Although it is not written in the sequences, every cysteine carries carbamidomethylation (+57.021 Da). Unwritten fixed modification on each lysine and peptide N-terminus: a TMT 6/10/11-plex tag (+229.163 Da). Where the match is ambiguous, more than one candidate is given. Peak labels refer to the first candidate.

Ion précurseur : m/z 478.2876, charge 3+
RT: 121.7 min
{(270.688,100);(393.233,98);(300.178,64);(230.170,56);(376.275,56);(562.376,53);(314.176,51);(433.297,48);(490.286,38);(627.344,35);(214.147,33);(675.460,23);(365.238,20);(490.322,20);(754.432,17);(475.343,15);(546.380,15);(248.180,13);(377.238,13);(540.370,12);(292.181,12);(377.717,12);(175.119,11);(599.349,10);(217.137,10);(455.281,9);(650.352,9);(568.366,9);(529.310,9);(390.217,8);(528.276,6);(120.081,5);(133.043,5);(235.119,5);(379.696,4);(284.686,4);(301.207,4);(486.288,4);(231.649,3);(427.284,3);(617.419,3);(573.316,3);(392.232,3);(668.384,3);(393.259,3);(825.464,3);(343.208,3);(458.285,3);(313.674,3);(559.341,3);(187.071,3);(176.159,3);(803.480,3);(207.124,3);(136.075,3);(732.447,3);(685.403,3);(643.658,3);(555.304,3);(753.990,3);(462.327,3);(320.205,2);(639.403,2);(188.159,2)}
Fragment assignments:
| m/z | ion |
|---|---|
| 376.275 | y1 |
| 475.343 | y2 |
| 562.376 | y3 |
| 675.460 | y4 |
| 393.233 | b1 |
| 490.286 | b2 |
| 627.344 | b3 |
| 314.176 | b3^2 |
| 379.696 | b4^2 |
| 365.238 | a1 |
| 599.349 | a3 |
| 207.124 | internal PH-CO |
| 235.119 | internal PH |
| 136.075 | Imm-Y |
| 230.170 | tag ion |
Proposed peptides:
1. YPHMLSVK, 90%
Monoisotopic mass: 1431.8314 Da; Backbone bonds with an ion: 7 of 7; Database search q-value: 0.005; Observed mass: 1431.841 Da; Residues the ladder does not order: none

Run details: Sample origin: Homo sapiens. Sample conditions: material: lung tissue; clinical group: never-smoker lung adenocarcinoma without EGFR or ALK alteration; extract: tryptic peptides, high-pH reversed-phase fraction, global proteome; fraction: 23. Protease for the digest: trypsin. MS2 spectra: HCD, acquired on Q Exactive.